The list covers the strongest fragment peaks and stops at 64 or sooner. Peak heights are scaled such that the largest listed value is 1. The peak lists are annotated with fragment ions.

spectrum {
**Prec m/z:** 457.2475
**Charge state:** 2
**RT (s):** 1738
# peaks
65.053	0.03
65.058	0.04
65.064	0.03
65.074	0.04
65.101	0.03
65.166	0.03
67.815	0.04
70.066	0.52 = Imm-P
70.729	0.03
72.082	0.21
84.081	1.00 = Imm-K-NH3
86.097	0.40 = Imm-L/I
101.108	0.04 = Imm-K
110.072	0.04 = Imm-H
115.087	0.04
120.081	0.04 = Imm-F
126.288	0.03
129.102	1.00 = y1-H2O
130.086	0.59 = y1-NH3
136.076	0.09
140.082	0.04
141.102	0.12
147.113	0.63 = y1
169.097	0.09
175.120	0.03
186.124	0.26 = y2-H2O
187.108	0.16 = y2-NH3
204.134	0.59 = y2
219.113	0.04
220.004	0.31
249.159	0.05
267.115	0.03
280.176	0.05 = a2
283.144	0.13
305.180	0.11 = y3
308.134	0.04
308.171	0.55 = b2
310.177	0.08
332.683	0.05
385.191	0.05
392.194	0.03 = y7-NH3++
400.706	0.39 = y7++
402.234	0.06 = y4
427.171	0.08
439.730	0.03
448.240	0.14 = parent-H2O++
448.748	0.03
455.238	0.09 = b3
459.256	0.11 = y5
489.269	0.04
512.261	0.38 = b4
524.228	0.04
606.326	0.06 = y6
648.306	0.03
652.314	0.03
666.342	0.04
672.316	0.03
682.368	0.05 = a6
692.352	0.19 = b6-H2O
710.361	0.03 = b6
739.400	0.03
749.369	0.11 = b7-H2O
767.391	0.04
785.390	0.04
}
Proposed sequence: IH(cam)FGPTGK
Conf.: 75%

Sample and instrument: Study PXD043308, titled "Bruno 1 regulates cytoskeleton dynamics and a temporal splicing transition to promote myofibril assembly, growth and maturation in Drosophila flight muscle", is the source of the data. Species sampled: Drosophila melanogaster. Experimental condition: material: flight muscle. Protease for the digest: trypsin. Data were collected with HCD fragmentation on Q Exactive HF.